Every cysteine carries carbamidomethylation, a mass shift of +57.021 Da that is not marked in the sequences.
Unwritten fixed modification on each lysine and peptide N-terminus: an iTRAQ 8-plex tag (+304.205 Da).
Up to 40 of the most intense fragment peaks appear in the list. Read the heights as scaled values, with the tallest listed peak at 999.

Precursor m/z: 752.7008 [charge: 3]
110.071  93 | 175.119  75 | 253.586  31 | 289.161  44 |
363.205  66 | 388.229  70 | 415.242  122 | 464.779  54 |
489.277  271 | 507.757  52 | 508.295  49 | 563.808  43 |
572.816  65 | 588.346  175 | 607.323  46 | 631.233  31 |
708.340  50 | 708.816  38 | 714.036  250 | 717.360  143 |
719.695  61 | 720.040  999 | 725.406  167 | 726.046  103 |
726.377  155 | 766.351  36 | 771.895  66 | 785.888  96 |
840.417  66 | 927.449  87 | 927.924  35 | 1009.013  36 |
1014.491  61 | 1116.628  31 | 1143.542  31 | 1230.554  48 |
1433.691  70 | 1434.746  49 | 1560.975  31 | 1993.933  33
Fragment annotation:
110.071 immonium H
175.119 y1
289.161 y3
363.205 y7++
388.229 y4
415.242 b5-H3PO4++
464.779 b6-H3PO4++
489.277 y5
507.757 y10++
508.295 b7-H3PO4++
572.816 b8-H3PO4++
588.346 y6
717.360 b11-H3PO4++
720.040 parent-H3PO4+++
725.406 y7
766.351 b11++
785.888 b12-H3PO4++
840.417 y8
927.449 b5
1014.491 y10
1143.542 y11
1230.554 y12
1433.691 b11-H3PO4
Ranking: {"LREGS[+79.9663]VSESSDHVTVGGR": "99%"}
Modified residues: phosphorylation on S5; Formula: C82[13C]7H151N29[15N]O36P; Precursor error: -2.0 ppm; Intensity explained: 73%; Precursor neutral mass: 2255.081 Da; Order not fixed by the main ion series: L1-S5

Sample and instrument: Origin (species): Phaeodactylum tricornutum. Measurements were performed with LTQ Orbitrap Velos as the instrument.